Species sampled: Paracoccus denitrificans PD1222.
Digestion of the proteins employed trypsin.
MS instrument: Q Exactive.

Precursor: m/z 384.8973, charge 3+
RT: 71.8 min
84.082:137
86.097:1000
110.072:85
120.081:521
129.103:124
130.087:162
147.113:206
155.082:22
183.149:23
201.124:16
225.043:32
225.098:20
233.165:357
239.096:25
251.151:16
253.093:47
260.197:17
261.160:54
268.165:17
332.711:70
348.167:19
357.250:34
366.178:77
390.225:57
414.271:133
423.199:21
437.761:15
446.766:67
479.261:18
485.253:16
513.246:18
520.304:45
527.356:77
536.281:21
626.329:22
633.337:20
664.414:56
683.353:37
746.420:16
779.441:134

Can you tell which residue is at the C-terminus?
Lysine [K].

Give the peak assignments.
86.097 Imm-L/I, 120.081 Imm-F, 233.165 a_2, 147.113 y_1, 130.087 y_1-NH3, 84.082 Imm-K-NH3, 779.441 y_7, 414.271 y_4, 129.103 y_1-H2O, 110.072 Imm-H, 366.178 IDH internal, 527.356 y_5, 332.711 y_6++, 446.766 y_8++, 390.225 y_7++, 664.414 y_6, 261.160 b_2, 253.093 DH internal, 520.304 y_9++, 357.250 y_3, 155.082 GP internal, 626.329 b_5, 423.199 DHLG internal, 225.098 DH-CO internal, 479.261 IDHL internal, 513.246 FIDH internal, 268.165 LGP internal, 260.197 y_2, 251.151 HL internal, 437.761 y_8-H2O++

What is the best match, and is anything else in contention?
{"LFIDHLGPIK": 0.99}

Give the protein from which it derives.
Peptide deformylase (def, A1AZR5), residues 146 to 155.

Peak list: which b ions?
b2 and b5.

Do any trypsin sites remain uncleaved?
No.